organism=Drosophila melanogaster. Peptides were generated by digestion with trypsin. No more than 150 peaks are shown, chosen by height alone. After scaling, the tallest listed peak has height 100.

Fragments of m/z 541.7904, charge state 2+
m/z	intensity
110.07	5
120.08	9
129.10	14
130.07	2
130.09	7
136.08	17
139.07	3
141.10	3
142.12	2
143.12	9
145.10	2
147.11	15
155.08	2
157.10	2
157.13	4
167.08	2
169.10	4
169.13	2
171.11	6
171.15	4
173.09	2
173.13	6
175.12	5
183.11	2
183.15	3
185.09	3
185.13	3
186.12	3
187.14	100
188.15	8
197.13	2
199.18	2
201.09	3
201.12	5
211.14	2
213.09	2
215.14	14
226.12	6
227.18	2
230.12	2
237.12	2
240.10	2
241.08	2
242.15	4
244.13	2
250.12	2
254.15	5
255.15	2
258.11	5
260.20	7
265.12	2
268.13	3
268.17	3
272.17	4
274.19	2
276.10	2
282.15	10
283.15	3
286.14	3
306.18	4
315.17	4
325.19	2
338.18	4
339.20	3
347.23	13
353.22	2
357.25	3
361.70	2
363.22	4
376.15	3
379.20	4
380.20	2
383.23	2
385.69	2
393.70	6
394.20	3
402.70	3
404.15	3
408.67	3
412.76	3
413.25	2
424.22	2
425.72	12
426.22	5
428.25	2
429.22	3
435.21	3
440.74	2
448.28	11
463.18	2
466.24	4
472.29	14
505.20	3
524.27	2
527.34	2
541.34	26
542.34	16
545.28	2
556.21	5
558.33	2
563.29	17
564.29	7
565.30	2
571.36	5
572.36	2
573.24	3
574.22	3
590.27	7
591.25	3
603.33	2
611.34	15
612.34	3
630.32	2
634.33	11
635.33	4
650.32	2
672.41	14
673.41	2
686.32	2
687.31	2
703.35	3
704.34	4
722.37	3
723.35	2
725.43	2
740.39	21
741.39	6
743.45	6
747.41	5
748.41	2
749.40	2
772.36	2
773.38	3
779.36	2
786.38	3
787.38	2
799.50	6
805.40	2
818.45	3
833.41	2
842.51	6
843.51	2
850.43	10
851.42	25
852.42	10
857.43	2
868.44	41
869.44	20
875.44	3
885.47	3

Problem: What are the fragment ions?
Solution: 147.11: y1; 260.20: y2; 347.23: y3; 448.28: y4; 611.34: y5; 306.18: y5^2; 740.39: y6; 868.44: y7; 215.14: b2; 129.10: y1-H2O; 130.09: y1-NH3; 722.37: y6-H2O; 723.35: y6-NH3; 850.43: y7-H2O; 851.42: y7-NH3; 425.72: y7-H2O^2; 197.13: b2-H2O; 325.19: b3-H2O; 187.14: a2; 173.13: internal SL-CO; 183.11: internal SL-H2O; 201.12: internal SL; 230.12: internal QE-CO; 237.12: internal YT-CO; 240.10: internal QE-H2O; 242.15: internal LQ; 258.11: internal QE; 265.12: internal YT; 136.08: imm. Y; 188.15: a2 M+1; 426.22: y7-H2O^2 M+1; 612.34: y5 M+1; 741.39: y6 M+1; 852.42: y7-NH3 M+1; 869.44: y7 M+1

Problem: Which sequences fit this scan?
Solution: TLQEYTSLK (prob. 0.99)